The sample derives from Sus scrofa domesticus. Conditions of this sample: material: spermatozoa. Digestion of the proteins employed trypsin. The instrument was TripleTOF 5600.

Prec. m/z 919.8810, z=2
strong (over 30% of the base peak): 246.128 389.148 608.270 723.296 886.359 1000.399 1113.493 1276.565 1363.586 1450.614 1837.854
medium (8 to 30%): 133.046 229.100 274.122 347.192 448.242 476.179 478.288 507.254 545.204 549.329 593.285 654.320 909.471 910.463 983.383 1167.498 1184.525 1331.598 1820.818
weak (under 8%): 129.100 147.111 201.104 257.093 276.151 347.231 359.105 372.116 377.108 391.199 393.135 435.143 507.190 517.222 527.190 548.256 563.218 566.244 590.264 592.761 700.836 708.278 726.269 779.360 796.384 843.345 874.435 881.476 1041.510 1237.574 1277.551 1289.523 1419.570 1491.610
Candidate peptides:
1) C(+57.02)IDSSYLNYDC(+57.02)TAEK	almost certain
Formula: C76H115N19O30S2
Error: -1.3 ppm
Explained intensity: 59%
Protein: Disintegrin and metalloproteinase domain-containing protein 2 (ADAM2, A0A8D1KBK0)
Taxon: Sus scrofa
Precursor neutral mass: 1837.747 Da
Order not shown by the fragments: C1-I2
Fragment matches: 147.111 is y(1) | 246.128 is a(2) | 274.122 is b(2) | 276.151 is y(2) | 347.192 is y(3) | 389.148 is b(3) | 391.199 is int. YLN | 448.242 is y(4) | 476.179 is b(4) | 545.204 is b(5)-H2O | 563.218 is b(5) | 590.264 is y(5)-H2O | 608.270 is y(5) | 708.278 is b(6)-H2O | 723.296 is y(6) | 726.269 is b(6) | 886.359 is y(7) | 983.383 is y(8)-NH3 | 1000.399 is y(8) | 1113.493 is y(9) | 1276.565 is y(10) | 1363.586 is y(11) | 1450.614 is y(12)